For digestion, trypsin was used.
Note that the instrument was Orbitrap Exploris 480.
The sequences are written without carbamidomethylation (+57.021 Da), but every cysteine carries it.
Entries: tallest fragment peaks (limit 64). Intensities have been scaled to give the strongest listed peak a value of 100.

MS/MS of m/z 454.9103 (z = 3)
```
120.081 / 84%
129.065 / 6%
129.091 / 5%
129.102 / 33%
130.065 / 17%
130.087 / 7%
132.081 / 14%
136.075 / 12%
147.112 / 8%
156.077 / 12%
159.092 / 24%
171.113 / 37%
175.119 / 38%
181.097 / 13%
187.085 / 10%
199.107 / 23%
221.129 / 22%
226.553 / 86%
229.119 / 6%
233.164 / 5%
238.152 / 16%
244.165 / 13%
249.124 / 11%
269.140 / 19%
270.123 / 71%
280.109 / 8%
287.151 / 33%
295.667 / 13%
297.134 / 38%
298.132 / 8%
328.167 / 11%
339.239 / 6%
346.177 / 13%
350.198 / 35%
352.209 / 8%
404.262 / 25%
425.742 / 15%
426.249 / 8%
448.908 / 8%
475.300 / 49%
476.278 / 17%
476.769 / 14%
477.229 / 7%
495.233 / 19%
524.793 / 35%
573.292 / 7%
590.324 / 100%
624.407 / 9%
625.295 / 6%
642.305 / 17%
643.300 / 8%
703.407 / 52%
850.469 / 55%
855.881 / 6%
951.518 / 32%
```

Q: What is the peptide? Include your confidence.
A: QWPTFLDATKR (99%)

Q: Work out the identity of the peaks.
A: 120.081: F immonium | 159.092: W immonium | 171.113: internal PT-CO | 175.119: y1 | 181.097: internal PT-H2O | 199.107: internal PT | 221.129: internal TF-CO | 229.119: internal LD | 238.152: y4++ | 249.124: internal TF | 287.151: a2 | 295.667: y5++ | 297.134: b2-H2O | 328.167: internal PTF-H2O | 346.177: internal PTF | 350.198: y9+++ | 352.209: y6++ | 404.262: y3 | 425.742: y7++ | 448.908: parent-H2O+++ | 475.300: y4 | 495.233: b4-H2O | 524.793: y9++ | 573.292: y5-NH3 | 590.324: y5 | 642.305: b5-H2O | 703.407: y6 | 850.469: y7 | 951.518: y8